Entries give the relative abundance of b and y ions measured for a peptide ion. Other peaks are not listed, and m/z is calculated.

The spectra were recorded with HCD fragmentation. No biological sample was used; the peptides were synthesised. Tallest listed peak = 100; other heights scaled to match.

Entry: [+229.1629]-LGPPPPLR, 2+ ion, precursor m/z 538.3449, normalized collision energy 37
175.119   60 [y1]
290.184   2 [y5 2+]
343.254   50 [b1]
385.256   2 [y3]
400.276   100 [b2]
482.309   9 [y4]
497.328   32 [b3]
579.361   12 [y5]
594.381   4 [b4]
676.414   26 [y6]
733.436   63 [y7]
901.571   15 [b7]

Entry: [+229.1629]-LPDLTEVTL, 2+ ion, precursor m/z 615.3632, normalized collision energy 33
132.102   6 [y1]
233.150   49 [y2]
332.218   3 [y3]
343.254   13 [b1]
555.334   27 [b3]
668.418   31 [b4]
769.466   26 [b5]
898.508   100 [b6]
997.577   27 [b7]

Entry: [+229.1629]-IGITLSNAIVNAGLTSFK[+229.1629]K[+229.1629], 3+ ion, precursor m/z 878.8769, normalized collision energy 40
343.254   31 [b1]
367.270   2 [y2 2+]
376.276   39 [y1]
400.276   40 [b2]
440.805   5 [y3 2+]
484.321   9 [y4 2+]
513.360   53 [b3]
534.845   15 [y5 2+]
591.387   6 [y6 2+]
614.407   74 [b4]
619.897   12 [y7 2+]
655.416   11 [y8 2+]
712.437   13 [y9 2+]
727.492   44 [b5]
733.534   22 [y2]
761.971   9 [y10 2+]
814.524   36 [b6]
818.514   3 [y11 2+]
880.602   16 [y3]
928.567   62 [b7]
967.634   32 [y4]
999.604   100 [b8]
1068.682   36 [y5]
1112.688   35 [b9]
1181.766   11 [y6]
1211.756   10 [b10]
1238.787   38 [y7]
1309.824   19 [y8]
1325.799   6 [b11]
1423.867   22 [y9]
1522.936   18 [y10]

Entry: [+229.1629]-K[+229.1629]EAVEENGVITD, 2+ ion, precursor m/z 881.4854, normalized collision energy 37
235.092   10 [y2]
572.834   21 [b6 2+]
587.428   5 [b1]
629.856   42 [b7 2+]
658.367   100 [b8 2+]
707.901   17 [b9 2+]
716.471   4 [b2]
764.443   2 [b10 2+]
787.508   5 [b3]
886.576   4 [b4]
1015.619   4 [b5]
1144.661   3 [b6]
1258.704   3 [b7]
1315.726   6 [b8]
1414.794   2 [b9]

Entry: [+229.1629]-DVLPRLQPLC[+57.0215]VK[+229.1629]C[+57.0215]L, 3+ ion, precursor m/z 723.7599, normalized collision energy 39
132.102   4 [y1]
292.133   12 [y2]
345.197   81 [b1]
405.755   26 [b5 2+]
444.266   56 [b2]
462.297   3 [b6 2+]
526.327   13 [b7 2+]
557.350   100 [b3]
559.817   5 [y7 2+]
574.853   5 [b8 2+]
631.395   8 [b9 2+]
649.390   28 [y3]
654.402   3 [b4]
680.388   6 [y9 2+]
711.410   22 [b10 2+]
748.459   15 [y4]
760.945   11 [b11 2+]
806.965   12 [y11 2+]
810.503   4 [b5]
863.507   8 [y12 2+]
908.490   30 [y5]
913.041   28 [y13 2+]
923.588   4 [b6]
1021.574   9 [y6]
1051.646   7 [b7]
1118.626   37 [y7]
1148.699   5 [b8]
1246.685   4 [y8]

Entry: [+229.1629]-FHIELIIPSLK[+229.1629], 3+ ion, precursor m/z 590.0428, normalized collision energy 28
314.194   1 [b3 2+]
337.226   36 [y4 2+]
376.276   6 [y1]
378.716   23 [b4 2+]
393.768   5 [y5 2+]
435.258   100 [b5 2+]
489.360   6 [y2]
491.800   41 [b6 2+]
514.298   2 [b2]
548.342   5 [b7 2+]
576.392   9 [y3]
627.382   1 [b3]
673.445   86 [y4]
756.424   4 [b4]
786.529   7 [y5]
869.508   9 [b5]
899.613   1 [y6]
982.592   12 [b6]
1095.676   10 [b7]

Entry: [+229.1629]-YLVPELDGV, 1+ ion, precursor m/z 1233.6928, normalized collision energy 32
393.234   33 [b1]
403.219   2 [y4]
506.318   90 [b2]
605.386   100 [b3]
629.314   15 [y6]
728.383   2 [y7]
831.481   10 [b5]
944.565   4 [b6]
1059.592   9 [b7]
1116.614   1 [b8]

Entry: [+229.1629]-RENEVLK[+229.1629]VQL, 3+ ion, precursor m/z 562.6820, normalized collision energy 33
132.102   15 [y1]
258.161   26 [b2 2+]
260.160   26 [y2]
315.182   22 [b3 2+]
359.229   15 [y3]
379.703   96 [b4 2+]
386.271   7 [b1]
429.238   59 [b5 2+]
485.780   41 [b6 2+]
664.409   100 [b7 2+]
713.943   67 [b8 2+]
716.487   48 [y4]
758.399   7 [b4]
777.972   19 [b9 2+]
829.571   41 [y5]
857.468   11 [b5]
928.639   19 [y6]
970.552   7 [b6]

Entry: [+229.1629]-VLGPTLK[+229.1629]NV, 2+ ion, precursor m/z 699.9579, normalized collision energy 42
329.239   100 [b1]
442.323   47 [b2]
499.344   29 [b3]
584.397   8 [b7 2+]
589.387   25 [y3]
596.397   1 [b4]
641.418   6 [b8 2+]
697.445   13 [b5]
702.471   11 [y4]
803.519   5 [y5]
810.529   8 [b6]
900.572   16 [y6]
957.593   24 [y7]
1070.677   18 [y8]

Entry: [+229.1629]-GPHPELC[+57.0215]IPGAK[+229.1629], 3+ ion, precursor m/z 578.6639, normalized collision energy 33
261.155   3 [b3 2+]
301.197   28 [y4 2+]
309.682   1 [b4 2+]
357.739   1 [y5 2+]
374.203   28 [b5 2+]
376.276   5 [y1]
430.745   28 [b6 2+]
447.313   4 [y2]
504.334   15 [y3]
510.760   52 [b7 2+]
521.303   31 [b3]
567.302   6 [b8 2+]
601.387   100 [y4]
714.471   4 [y5]
747.399   3 [b5]
860.483   2 [b6]
874.502   4 [y6]
987.586   1 [y7]
1020.513   4 [b7]
1133.598   2 [b8]